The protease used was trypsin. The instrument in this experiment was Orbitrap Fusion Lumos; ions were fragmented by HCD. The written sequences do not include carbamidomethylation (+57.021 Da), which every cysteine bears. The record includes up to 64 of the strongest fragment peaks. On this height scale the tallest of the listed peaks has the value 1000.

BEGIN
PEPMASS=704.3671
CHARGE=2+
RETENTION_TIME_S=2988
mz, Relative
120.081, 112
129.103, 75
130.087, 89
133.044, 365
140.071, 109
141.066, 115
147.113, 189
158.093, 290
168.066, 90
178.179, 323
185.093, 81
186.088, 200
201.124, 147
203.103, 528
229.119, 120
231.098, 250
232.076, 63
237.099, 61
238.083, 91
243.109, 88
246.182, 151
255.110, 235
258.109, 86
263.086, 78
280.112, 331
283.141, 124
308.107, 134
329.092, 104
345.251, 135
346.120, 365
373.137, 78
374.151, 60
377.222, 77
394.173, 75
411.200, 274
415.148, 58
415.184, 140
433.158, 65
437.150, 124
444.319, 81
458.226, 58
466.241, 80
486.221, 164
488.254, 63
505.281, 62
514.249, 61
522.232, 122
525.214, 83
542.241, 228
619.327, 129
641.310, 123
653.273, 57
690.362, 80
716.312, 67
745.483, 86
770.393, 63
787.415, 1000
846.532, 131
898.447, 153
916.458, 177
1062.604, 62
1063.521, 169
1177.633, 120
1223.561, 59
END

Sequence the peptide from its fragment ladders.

Given a precursor m/z of 704.3671 and a charge of 2+, the neutral mass equals 1406.720 Da.

Start at 19.018 (water plus a proton) and follow the y series from the C-terminus:
y1 147.113: +128.095 = K
y2 246.182: +99.069 = V
y3 345.251: +99.069 = V
y4 444.319: +99.068 = V
y(n) 745.483: +301.164 = an open gap
y(n) 846.532: +101.049 = T
y(n) 1062.604: +216.072 = a gap consistent with D + T, or E + S
y(n) 1177.633: +115.029 = D
From the last y ion up to MH+: 230.09 = a gap consistent with E + T, or M + V

Reading the b ions from the N-terminus, with a proton (1.007) as the start:
b2 231.098: +230.091 = a gap consistent with E + T, or M + V
b4 433.158: +202.060 = a gap consistent with A + M, or D + S

Joining the ladders at b 433.158 and y 1062.604: 87.03 = S
Joining the ladders at b 433.158 and y 846.532: 129.04 = E

Combined: [gap 230.091]DSET[gap 301.164]VVVK. These steps give only the mass of each gap.

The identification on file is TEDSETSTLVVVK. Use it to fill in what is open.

230.091 Da is TE, whose residues add up to 230.090.
301.164 Da is STL, whose residues add up to 301.164.
Calculated mass 1406.714 Da; observed 1406.720 Da.

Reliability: 99%
Interpreted peaks: 129.103 is y1-18, 130.087 is y1-17, 147.113 is y1, 203.103 is a2, 231.098 is b2, 246.182 is y2, 345.251 is y3, 415.148 is b4-18, 433.158 is b4, 444.319 is y4, 745.483 is y7, 846.532 is y8, 1062.604 is y10, 1177.633 is y11